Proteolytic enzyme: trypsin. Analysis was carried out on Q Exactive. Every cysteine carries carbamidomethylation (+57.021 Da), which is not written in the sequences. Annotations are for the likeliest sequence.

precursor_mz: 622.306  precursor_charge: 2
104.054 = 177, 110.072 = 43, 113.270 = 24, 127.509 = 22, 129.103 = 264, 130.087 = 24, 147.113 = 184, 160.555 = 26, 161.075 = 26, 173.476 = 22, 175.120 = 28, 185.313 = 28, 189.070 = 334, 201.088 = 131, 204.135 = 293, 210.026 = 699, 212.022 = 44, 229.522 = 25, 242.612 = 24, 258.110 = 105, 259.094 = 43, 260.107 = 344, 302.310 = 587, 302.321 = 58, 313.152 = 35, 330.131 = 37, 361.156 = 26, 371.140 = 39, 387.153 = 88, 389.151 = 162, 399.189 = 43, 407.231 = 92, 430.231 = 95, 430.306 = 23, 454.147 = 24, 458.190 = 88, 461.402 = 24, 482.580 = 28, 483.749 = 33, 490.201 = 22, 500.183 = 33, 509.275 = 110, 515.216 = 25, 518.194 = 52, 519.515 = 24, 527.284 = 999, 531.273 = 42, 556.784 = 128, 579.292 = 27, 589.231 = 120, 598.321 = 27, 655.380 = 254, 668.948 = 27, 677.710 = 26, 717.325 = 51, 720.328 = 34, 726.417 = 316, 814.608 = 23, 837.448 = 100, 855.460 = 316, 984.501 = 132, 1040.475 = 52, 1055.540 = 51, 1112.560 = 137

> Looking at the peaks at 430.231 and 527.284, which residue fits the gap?
The peaks are 97.053 apart, matching proline (P) with residue mass 97.053.

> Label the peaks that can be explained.
  147.113 y1+
  204.135 y2+
  430.231 y4+
  527.284 y5+
  655.380 y6+
  726.417 y7+
  855.460 y8+
  984.501 y9+
  1055.540 y10+
  1112.560 y11+
  556.784 y11++
  189.070 b2+
  260.107 b3+
  389.151 b4+
  518.194 b5+
  589.231 b6+
  717.325 b7+
  1040.475 b10+
  129.103 y1-H2O+
  130.087 y1-NH3+
  509.275 y5-H2O+
  837.448 y8-H2O+
  483.749 y9-H2O++
  371.140 b4-H2O+
  500.183 b5-H2O+
  161.075 a2+
  361.156 a4+
  490.201 a5+
  201.088 internal AE
  258.110 internal GAE
  259.094 internal EE
  330.131 internal AEE
  387.153 internal GAEE
  104.054 imm. M

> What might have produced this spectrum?
MGAEEAKPPEGK [99%]